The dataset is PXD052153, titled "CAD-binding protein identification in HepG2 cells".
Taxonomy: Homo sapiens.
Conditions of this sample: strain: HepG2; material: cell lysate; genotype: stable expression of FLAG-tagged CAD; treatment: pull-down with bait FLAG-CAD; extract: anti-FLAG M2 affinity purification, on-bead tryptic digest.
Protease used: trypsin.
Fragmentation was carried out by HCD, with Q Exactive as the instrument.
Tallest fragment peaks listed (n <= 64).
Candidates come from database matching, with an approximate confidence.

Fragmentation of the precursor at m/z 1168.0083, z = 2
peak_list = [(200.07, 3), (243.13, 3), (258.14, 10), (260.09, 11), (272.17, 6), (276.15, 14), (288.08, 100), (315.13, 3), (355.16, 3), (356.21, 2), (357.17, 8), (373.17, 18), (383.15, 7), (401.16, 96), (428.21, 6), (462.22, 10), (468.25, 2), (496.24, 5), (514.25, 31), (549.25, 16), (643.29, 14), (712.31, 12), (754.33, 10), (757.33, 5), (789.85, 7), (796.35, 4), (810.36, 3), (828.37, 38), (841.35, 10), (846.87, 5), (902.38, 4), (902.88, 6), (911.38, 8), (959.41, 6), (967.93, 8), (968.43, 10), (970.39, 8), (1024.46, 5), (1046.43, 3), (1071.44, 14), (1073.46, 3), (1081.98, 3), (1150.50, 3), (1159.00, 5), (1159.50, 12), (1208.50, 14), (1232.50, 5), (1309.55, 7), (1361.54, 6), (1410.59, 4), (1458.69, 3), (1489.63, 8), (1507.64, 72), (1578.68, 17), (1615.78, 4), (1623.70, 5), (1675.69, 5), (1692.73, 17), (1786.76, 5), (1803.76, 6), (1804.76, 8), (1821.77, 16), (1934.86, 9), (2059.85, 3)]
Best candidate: [+57.0215]-DDIIENAPTTHTEEYSGEEK
Confidence in the match: 75%
Other possibilities: D[+57.0215]DIIENAPTTHTEEYSGEEK (10%)
Source protein: Protein arginine N-methyltransferase 5 (PRMT5, O14744)
Assigned peaks (top candidate):
| m/z | ion |
|---|---|
| 243.13 | int. IE |
| 258.14 | y2-H2O+ |
| 260.09 | a2+ |
| 276.15 | y2+ |
| 288.08 | b2+ |
| 315.13 | int. ENA |
| 356.21 | int. IIE |
| 357.17 | int. IEN |
| 373.17 | a3+ |
| 383.15 | b3-H2O+ |
| 401.16 | b3+ |
| 428.21 | int. IENA |
| 462.22 | y4+ |
| 496.24 | b4-H2O+ |
| 514.25 | b4+ |
| 549.25 | y5+ |
| 643.29 | b5+ |
| 712.31 | y6+ |
| 754.33 | y13++ |
| 757.33 | b6+ |
| 789.85 | y14++ |
| 810.36 | b7-H2O+ |
| 828.37 | b7+ |
| 841.35 | y7+ |
| 846.87 | y15++ |
| 902.38 | y16-H2O++ |
| 902.88 | y16-NH3++ |
| 911.38 | y16++ |
| 959.41 | y17-NH3++ |
| 967.93 | y17++ |
| 968.43 | y17++ iso1 |
| 970.39 | y8+ |
| 1024.46 | y18++ |
| 1071.44 | y9+ |
| 1081.98 | y19++ |
| 1159.00 | precursor-H2O++ |
| 1159.50 | precursor-NH3++ |
| 1208.50 | y10+ |
| 1309.55 | y11+ |
| 1410.59 | y12+ |
| 1489.63 | y13-H2O+ |
| 1507.64 | y13+ |
| 1578.68 | y14+ |
| 1623.70 | b14+ |
| 1675.69 | y15-NH3+ |
| 1692.73 | y15+ |
| 1786.76 | b15+ |
| 1803.76 | y16-H2O+ |
| 1804.76 | y16-H2O+ iso1 |
| 1821.77 | y16+ |
| 1934.86 | y17+ |
| 2059.85 | b18+ |